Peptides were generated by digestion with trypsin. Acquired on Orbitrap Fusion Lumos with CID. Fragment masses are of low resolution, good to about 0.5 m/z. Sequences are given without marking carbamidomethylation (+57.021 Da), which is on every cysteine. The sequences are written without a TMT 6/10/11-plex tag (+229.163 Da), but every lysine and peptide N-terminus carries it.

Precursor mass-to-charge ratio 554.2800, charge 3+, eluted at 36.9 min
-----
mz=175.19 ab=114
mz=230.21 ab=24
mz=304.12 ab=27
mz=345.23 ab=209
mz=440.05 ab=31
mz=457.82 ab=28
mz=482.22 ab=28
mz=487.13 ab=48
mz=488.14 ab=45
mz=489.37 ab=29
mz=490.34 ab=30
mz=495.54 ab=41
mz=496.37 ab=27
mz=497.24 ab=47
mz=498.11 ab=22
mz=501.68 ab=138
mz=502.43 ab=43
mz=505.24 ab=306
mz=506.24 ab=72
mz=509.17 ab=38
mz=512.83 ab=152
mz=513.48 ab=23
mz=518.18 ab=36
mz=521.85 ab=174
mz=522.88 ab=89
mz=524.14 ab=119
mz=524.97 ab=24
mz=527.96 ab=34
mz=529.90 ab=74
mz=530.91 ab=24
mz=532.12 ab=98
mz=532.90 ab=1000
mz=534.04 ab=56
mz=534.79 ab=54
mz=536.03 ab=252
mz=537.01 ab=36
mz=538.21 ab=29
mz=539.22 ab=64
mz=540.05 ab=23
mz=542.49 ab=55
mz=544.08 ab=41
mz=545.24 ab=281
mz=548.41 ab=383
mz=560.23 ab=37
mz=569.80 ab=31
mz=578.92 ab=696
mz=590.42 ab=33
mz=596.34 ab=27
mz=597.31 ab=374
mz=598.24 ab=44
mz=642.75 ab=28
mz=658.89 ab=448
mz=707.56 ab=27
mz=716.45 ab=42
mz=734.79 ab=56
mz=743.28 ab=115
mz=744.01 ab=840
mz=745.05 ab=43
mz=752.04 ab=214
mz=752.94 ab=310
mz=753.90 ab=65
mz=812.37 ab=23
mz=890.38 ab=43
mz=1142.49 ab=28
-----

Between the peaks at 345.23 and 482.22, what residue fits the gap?
Gap 136.99: histidine (H), residue mass 137.06.

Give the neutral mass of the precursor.
Neutral mass: 1659.818 Da; formula: (m/z − 1.00728) × 3.

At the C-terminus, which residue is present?
Arginine, i.e. R.

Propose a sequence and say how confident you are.
  DHDSKDQSDR, probability 99%

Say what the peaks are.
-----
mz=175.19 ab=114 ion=y1
mz=230.21 ab=24 ion=unknown
mz=304.12 ab=27 ion=unknown
mz=345.23 ab=209 ion=b1
mz=440.05 ab=31 ion=unknown
mz=457.82 ab=28 ion=unknown
mz=482.22 ab=28 ion=b2
mz=487.13 ab=48 ion=unknown
mz=488.14 ab=45 ion=unknown
mz=489.37 ab=29 ion=unknown
mz=490.34 ab=30 ion=unknown
mz=495.54 ab=41 ion=unknown
mz=496.37 ab=27 ion=unknown
mz=497.24 ab=47 ion=unknown
mz=498.11 ab=22 ion=unknown
mz=501.68 ab=138 ion=unknown
mz=502.43 ab=43 ion=unknown
mz=505.24 ab=306 ion=y4
mz=506.24 ab=72 ion=y4 M+1
mz=509.17 ab=38 ion=unknown
mz=512.83 ab=152 ion=unknown
mz=513.48 ab=23 ion=unknown
mz=518.18 ab=36 ion=unknown
mz=521.85 ab=174 ion=unknown
mz=522.88 ab=89 ion=unknown
mz=524.14 ab=119 ion=y7-18^2 or y7-17^2
mz=524.97 ab=24 ion=unknown
mz=527.96 ab=34 ion=unknown
mz=529.90 ab=74 ion=unknown
mz=530.91 ab=24 ion=unknown
mz=532.12 ab=98 ion=unknown
mz=532.90 ab=1000 ion=y7^2
mz=534.04 ab=56 ion=unknown
mz=534.79 ab=54 ion=unknown
mz=536.03 ab=252 ion=unknown
mz=537.01 ab=36 ion=unknown
mz=538.21 ab=29 ion=unknown
mz=539.22 ab=64 ion=unknown
mz=540.05 ab=23 ion=unknown
mz=542.49 ab=55 ion=unknown
mz=544.08 ab=41 ion=unknown
mz=545.24 ab=281 ion=unknown
mz=548.41 ab=383 ion=precursor-18^3
mz=560.23 ab=37 ion=unknown
mz=569.80 ab=31 ion=unknown
mz=578.92 ab=696 ion=b6^2
mz=590.42 ab=33 ion=y8^2
mz=596.34 ab=27 ion=unknown
mz=597.31 ab=374 ion=b3
mz=598.24 ab=44 ion=b3 M+1
mz=642.75 ab=28 ion=unknown
mz=658.89 ab=448 ion=y9^2
mz=707.56 ab=27 ion=unknown
mz=716.45 ab=42 ion=unknown
mz=734.79 ab=56 ion=unknown
mz=743.28 ab=115 ion=unknown
mz=744.01 ab=840 ion=b9^2
mz=745.05 ab=43 ion=unknown
mz=752.04 ab=214 ion=unknown
mz=752.94 ab=310 ion=unknown
mz=753.90 ab=65 ion=unknown
mz=812.37 ab=23 ion=unknown
mz=890.38 ab=43 ion=unknown
mz=1142.49 ab=28 ion=unknown
-----

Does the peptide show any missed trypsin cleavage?
1 altogether: after K5.

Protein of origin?
Pre-mRNA-splicing factor 38B (Prpf38b, Q6AXY7), residues 508 to 517.

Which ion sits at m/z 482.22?
That peak, m/z 482.22, is b2: the first 2 residues (DH), charge 1+.